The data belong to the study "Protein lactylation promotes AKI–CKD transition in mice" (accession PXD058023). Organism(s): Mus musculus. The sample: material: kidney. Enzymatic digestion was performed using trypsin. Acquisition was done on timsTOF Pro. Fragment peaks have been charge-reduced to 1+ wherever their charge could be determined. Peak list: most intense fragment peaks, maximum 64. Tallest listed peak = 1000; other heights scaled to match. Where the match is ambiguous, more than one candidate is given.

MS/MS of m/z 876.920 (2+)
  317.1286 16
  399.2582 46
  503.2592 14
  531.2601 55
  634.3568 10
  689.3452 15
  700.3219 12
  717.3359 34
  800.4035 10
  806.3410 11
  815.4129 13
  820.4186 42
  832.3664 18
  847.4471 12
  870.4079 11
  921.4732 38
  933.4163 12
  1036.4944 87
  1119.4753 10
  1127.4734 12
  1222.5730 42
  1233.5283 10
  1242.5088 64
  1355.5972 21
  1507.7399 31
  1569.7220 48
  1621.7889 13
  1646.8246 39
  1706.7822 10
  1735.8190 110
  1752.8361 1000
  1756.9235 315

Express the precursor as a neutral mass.
1751.825 Da, found by subtracting 1.00728 from the m/z and multiplying the difference by 2.

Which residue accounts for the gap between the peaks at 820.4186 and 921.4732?
A difference of 101.0546 is observed; it matches threonine (T), residue mass 101.0477.

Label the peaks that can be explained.
634.3568 y(5), 820.4186 y(7) +GE, 921.4732 y(8) +T, 1036.4944 y(9) +D, 1222.5730 y(10) +W, 1507.7399 y(12) +AK(hib), 1621.7889 y(13) +N, 317.1286 b(3) +MNA, 531.2601 b(4) +K(hib), 717.3359 b(5) +W, 832.3664 b(6) +D, 933.4163 b(7) +T, 1119.4753 b(9) +GE, 1233.5283 b(10) +N, 700.3219 b(5)-NH3, 689.3452 a(5), 1752.8361 p

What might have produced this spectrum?
1. MNAK(hib)WDTGENPIYK (confidence 90%)

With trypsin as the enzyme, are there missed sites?
No missed cleavages.

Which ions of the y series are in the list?
y5, y7, y8, y9, y10, y12 and y13.